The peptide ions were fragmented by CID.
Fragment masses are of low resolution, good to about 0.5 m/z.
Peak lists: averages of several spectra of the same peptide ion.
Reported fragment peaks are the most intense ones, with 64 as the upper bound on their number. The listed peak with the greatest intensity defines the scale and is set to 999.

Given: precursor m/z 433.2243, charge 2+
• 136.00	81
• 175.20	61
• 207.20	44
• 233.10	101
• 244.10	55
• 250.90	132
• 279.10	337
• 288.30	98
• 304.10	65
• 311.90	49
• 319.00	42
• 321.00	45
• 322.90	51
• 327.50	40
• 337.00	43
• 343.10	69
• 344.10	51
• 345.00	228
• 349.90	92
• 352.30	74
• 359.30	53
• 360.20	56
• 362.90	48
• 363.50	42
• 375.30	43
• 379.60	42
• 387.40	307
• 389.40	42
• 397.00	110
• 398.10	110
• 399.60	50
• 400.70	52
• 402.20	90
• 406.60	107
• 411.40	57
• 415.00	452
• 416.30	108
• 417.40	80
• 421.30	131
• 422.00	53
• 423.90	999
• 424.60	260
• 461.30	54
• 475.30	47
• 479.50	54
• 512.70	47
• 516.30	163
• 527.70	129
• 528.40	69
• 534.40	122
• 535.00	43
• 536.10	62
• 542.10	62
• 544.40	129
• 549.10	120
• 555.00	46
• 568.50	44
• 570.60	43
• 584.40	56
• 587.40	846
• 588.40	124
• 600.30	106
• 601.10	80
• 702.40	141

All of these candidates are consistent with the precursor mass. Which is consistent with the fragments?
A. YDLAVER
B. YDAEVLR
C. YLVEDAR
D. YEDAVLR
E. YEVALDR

B; YDAEVLR.

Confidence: confident
Matched peaks: 175.20 [y1]; 288.30 [y2]; 387.40 [y3]; 516.30 [y4]; 587.40 [y5]; 702.40 [y6]; 279.10 [b2]; 423.90 [prec-H2O²⁺]; 588.40 [y5+i]